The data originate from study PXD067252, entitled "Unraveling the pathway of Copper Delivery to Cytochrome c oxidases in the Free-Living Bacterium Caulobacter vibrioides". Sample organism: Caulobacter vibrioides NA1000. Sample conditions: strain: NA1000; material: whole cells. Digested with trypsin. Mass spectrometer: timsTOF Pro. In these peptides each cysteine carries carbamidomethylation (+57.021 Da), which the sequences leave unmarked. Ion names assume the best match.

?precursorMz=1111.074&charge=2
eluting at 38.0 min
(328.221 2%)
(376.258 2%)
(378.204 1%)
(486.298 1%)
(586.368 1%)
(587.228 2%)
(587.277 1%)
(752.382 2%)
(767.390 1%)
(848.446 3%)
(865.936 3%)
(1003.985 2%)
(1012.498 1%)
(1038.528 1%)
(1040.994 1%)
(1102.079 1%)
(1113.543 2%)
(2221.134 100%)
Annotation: 376.258 y3, 378.204 b3, 848.446 b7, 865.936 b15++, 586.368 b5-H2O, 1102.079 precursor-H2O++
What it could be:
* TLYILDEPTTGLHFEDTKK (confidence 90%)
Formula: C101H157N23O33 | Theoretical neutral mass: 2220.1314 Da | Share of listed intensity explained: 9% | Bonds covered: 4 of 18 | Protein's organism: Caulobacter vibrioides | Measured neutral mass: 2220.133 Da